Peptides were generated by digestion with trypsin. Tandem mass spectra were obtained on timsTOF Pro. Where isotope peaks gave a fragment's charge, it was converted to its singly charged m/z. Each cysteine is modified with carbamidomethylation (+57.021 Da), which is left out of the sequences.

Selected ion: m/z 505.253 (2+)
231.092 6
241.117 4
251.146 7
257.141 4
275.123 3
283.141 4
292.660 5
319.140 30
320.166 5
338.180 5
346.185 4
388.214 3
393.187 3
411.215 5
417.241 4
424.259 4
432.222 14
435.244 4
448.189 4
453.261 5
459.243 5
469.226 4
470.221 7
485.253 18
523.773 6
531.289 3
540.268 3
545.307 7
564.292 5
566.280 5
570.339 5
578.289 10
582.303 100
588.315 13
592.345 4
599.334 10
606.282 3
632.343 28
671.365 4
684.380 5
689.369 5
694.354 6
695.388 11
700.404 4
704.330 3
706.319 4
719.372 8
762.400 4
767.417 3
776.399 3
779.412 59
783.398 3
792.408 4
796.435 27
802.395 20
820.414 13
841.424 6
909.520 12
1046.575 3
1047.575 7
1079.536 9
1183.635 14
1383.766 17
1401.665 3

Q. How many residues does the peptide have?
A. The peptide has 8 residues.

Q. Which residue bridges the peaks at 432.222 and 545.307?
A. The gap equals 113.085 and corresponds to leucine or isoleucine (L/I), which has a residue mass of 113.084.

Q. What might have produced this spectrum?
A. TEFSIIHY - 99%

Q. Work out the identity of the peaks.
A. 779.412 = y6 | 319.140 = y2 | 632.343 = y5 | 432.222 = y3 | 578.289 = b5 | 545.307 = y4